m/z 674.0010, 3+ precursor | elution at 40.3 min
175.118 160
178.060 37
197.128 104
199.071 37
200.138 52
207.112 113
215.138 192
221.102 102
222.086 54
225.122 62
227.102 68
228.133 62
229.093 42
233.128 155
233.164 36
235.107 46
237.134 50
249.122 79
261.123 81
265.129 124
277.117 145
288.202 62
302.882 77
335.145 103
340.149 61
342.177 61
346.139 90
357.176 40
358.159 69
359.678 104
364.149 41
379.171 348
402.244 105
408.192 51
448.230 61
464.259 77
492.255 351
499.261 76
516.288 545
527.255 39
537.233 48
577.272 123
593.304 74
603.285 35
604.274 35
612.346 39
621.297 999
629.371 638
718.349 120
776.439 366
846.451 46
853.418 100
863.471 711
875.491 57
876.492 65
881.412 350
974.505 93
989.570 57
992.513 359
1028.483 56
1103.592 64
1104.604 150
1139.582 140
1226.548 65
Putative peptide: [+26.0157]-THNLEPYFESFINNLR
Match confidence: probable
Next best: -
Error: -1.9 ppm
Share of listed intensity explained: 83%
Cleavages seen: 14 of 15
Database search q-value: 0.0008
Protein: Keratin, type II cytoskeletal 1 (KRT1, P04264)
Location: 224-239
Species: Homo sapiens
Precursor neutral mass: 2018.981 Da
Residues the ladder does not order: T1-H2
Matched peaks:
175.118 y1
200.138 internal-NL-CO
207.112 internal-SF-CO
227.102 internal-EP
228.133 internal-NL
229.093 internal-NN
233.128 internal-PY-CO
235.107 internal-SF
237.134 a2
249.122 internal-FE-CO
261.123 internal-PY
265.129 b2
277.117 internal-FE
288.202 y2
342.177 internal-INN
346.139 internal-FES-H2O
357.176 internal-NLE
359.678 b6++
364.149 internal-FES
379.171 b3
402.244 y3
408.192 internal-PYF
464.259 a4
492.255 b4
499.261 y4-NH3
516.288 y4
537.233 internal-EPYF
593.304 a5
603.285 b5-H2O
604.274 b5-NH3
612.346 y5-NH3
621.297 b5
629.371 y5
718.349 b6
776.439 y6
846.451 y7-NH3
853.418 a7
863.471 y7
881.412 b7
974.505 y8-H2O
992.513 y8
1028.483 b8
1139.582 y9
1226.548 b10-H2O

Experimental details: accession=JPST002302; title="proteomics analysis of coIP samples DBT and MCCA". The sample was sourced from Mus musculus. Experimental condition: genotype: wild type; treatment: anti-MCCA antibody pull-down. Enzyme used for proteolysis: trypsin. MS/MS on Q Exactive, fragmentation by HCD.